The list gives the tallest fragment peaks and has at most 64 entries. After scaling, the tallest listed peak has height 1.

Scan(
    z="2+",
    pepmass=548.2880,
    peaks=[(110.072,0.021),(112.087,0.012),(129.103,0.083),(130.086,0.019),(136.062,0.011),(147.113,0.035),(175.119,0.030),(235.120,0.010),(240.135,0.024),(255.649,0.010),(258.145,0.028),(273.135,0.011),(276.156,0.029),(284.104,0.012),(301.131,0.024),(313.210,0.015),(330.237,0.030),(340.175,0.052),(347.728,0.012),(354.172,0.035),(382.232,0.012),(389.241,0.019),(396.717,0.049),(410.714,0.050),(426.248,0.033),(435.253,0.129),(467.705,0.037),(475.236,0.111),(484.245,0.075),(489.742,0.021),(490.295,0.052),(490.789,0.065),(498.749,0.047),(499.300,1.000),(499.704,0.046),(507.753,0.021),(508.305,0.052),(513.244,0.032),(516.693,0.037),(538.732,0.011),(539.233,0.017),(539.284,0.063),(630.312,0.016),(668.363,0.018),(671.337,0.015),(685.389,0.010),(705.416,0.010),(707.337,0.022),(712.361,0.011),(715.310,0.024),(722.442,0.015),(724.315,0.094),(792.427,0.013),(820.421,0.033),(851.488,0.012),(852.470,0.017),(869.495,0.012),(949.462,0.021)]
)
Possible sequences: no confident match

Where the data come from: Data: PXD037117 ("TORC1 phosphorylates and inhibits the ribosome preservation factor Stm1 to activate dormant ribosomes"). The study's record names Saccharomyces cerevisiae and Homo sapiens. Recorded for this sample: extract: phosphopeptides (Fe(III)-IMAC enrichment). The experiment used Orbitrap Fusion Lumos as its mass spectrometer.